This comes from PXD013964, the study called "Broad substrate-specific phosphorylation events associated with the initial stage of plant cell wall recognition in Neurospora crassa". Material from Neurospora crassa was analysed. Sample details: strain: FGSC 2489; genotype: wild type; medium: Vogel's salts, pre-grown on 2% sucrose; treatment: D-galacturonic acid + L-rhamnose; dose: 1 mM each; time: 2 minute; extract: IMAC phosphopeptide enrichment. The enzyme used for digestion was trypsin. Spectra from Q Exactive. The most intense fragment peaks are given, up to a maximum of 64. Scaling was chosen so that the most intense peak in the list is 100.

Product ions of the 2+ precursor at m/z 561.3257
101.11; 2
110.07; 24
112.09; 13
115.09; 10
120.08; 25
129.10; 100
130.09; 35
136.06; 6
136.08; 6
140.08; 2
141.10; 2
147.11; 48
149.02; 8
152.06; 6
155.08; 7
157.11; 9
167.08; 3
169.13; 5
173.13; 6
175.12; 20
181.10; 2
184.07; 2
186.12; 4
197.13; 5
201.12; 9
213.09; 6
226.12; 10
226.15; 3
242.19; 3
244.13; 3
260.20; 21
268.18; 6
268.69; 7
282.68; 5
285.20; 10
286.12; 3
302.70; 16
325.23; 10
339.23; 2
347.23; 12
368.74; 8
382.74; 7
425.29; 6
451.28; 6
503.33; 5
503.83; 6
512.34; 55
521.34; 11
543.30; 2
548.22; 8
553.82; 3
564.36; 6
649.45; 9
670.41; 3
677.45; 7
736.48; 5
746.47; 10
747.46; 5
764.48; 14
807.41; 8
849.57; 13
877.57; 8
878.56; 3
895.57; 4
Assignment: RKPS[Phospho]LLSLK
Estimated probability: 0.99
Lower-ranked matches: nothing close
Theoretical neutral mass: 1120.6369 Da
Bonds covered: 4 of 8
Source protein: protein-tyrosine-phosphatase (NCU06252, Q7SB61)
Taxon: Neurospora crassa
Neutral mass: 1120.637 Da
Residues the ladder does not order: R1-K2, P3-L6
Interpreted peaks: 147.11 y1, 260.20 y2, 347.23 y3, 285.20 b2, 129.10 y1-H2O, 130.09 y1-NH3, 242.19 y2-H2O, 268.18 b2-NH3, 451.28 b4-H3PO4, 564.36 b5-H3PO4, 282.68 b5-H3PO4++, 677.45 b6-H3PO4, 339.23 b6-H3PO4++, 764.48 b7-H3PO4, 382.74 b7-H3PO4++, 877.57 b8-H3PO4, 512.34 precursor-H3PO4++, 101.11 imm K, 112.09 imm R-NH3